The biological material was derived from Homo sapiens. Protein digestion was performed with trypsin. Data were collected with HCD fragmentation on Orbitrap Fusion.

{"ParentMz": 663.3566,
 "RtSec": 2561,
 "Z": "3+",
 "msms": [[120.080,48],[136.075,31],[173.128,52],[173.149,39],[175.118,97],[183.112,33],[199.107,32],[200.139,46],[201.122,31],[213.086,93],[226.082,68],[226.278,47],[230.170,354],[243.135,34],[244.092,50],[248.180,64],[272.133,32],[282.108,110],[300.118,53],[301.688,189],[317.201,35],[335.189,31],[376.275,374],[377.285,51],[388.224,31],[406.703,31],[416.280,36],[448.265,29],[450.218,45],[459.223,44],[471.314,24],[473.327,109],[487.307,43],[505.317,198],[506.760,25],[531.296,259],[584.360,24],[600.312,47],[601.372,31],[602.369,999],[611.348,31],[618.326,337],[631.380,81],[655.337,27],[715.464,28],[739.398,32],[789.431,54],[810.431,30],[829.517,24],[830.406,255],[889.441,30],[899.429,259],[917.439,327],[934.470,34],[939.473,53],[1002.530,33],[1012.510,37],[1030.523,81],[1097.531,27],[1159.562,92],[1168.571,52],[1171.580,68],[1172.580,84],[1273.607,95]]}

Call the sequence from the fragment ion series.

The precursor's neutral mass is 1987.048 Da, given m/z 663.3566 and charge 3+.

Beginning at water plus a proton (19.018), read the y ions from the C-terminus:
y1 376.275: +357.257 = K(+229.16)
y2 505.317: +129.042 = E
y3 602.369: +97.052 = P
What remains between the final y ion and the whole peptide (MH+)? 1385.69 = an unassigned stretch

From a start of one proton (1.007), the b ions read from the N-terminal end:
b1 317.201: +316.194 = S with the terminal +229.16
b3 531.296: +214.095 = possibly D + V
b4 618.326: +87.030 = S
b6 830.406: +212.080 = possibly D + P
b7 917.439: +87.033 = S
b8 1030.523: +113.084 = L/I
b9 1159.562: +129.039 = E
b10 1273.607: +114.045 = N

The complement of y 602.369 lies 113.09 from b 1273.607: L/I

Result: (tmt)-S{214.095}S{212.080}SLENLPEK(tmt), incomplete where a mass is shown. L stands for leucine or isoleucine, which have the same mass.

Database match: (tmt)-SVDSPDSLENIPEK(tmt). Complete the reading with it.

- VD: calculated 214.095, observed 214.095
- PD: calculated 212.080, observed 212.080
Total: 1987.052 Da calculated, 1987.048 Da from the precursor.

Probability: 0.99
Ion assignments: 173.128 is int(SL-CO); 183.112 is int(SL-H2O); 201.122 is int(SL); 213.086 is int(PD); 226.082 is int(EN-H2O); 230.170 is whole tag; 243.135 is int(LE); 244.092 is int(EN); 282.108 is int(DSP-H2O); 300.118 is int(DSP); 301.688 is y3++; 317.201 is b1; 376.275 is y1; 487.307 is y2-H2O; 505.317 is y2; 531.296 is b3; 584.360 is y3-H2O; 600.312 is b4-H2O; 602.369 is y3; 618.326 is b4; 830.406 is b6; 889.441 is a7; 899.429 is b7-H2O; 917.439 is b7; 1002.530 is a8; 1012.510 is b8-H2O; 1030.523 is b8; 1159.562 is b9; 1273.607 is b10